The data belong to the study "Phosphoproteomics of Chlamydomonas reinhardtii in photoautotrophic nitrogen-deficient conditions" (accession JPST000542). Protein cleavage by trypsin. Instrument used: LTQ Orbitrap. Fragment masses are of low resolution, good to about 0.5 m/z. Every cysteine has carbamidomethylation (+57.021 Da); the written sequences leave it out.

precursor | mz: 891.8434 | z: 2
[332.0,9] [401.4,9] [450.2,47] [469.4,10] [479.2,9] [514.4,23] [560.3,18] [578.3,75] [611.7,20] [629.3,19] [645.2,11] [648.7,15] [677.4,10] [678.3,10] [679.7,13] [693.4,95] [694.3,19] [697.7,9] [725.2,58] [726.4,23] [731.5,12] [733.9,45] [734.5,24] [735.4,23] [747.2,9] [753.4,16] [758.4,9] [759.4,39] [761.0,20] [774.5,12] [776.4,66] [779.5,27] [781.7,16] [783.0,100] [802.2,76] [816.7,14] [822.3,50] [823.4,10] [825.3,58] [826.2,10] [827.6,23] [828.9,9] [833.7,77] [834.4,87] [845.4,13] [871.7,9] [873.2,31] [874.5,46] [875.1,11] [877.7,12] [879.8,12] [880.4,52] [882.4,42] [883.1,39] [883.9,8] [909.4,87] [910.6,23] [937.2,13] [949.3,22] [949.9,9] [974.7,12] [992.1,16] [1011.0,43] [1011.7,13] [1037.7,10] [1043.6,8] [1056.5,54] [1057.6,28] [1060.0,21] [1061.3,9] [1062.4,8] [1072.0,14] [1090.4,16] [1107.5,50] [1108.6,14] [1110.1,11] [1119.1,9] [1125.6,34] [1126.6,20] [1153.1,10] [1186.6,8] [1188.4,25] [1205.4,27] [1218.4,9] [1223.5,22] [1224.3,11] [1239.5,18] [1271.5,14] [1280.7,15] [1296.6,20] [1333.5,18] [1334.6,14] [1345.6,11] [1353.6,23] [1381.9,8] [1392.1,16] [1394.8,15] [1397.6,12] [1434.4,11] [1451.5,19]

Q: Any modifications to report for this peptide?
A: Yes. Present: oxidation on M2, phosphorylation on S7 and oxidation on M14.

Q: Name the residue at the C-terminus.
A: Residue: arginine (R).

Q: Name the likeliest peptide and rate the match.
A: AM(+15.99)LGGNS(+79.97)FSEDQQM(+15.99)R - almost certain

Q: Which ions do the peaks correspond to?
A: 450.2 [y3]; 578.3 [y4]; 693.4 [y5]; 822.3 [y6]; 909.4 [y7]; 1056.5 [y8]; 1223.5 [y9]; 1451.5 [y12]; 783.0 [y13++]; 332.0 [b3]; 874.5 [b8]; 1090.4 [b10]; 1205.4 [b11]; 1333.5 [b12]; 1125.6 [y9-H3PO4]; 1239.5 [y10-H3PO4]; 1296.6 [y11-H3PO4]; 1353.6 [y12-H3PO4]; 733.9 [y13-H3PO4++]; 629.3 [b7-H3PO4]; 776.4 [b8-H3PO4]; 1107.5 [b11-H3PO4]; 1188.4 [b11-NH3]; 560.3 [b6 or y4-H2O]; 882.4 [prec-H2O++]; 694.3 [y5 isotope]; 823.4 [y6 isotope]; 910.6 [y7 isotope]; 1057.6 [y8 isotope]; 1108.6 [b11-H3PO4 isotope]; 1126.6 [y9-H3PO4 isotope]; 1224.3 [y9 isotope]; 1334.6 [b12 isotope]

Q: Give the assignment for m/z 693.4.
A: m/z 693.4, ion y5, the last 5 residues (DQQMR), charge 1+.

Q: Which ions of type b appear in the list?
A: b3, b8, b10, b11 and b12.

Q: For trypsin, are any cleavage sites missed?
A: Zero.

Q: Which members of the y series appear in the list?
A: y3, y4, y5, y6, y7, y8, y9, y12 and y13.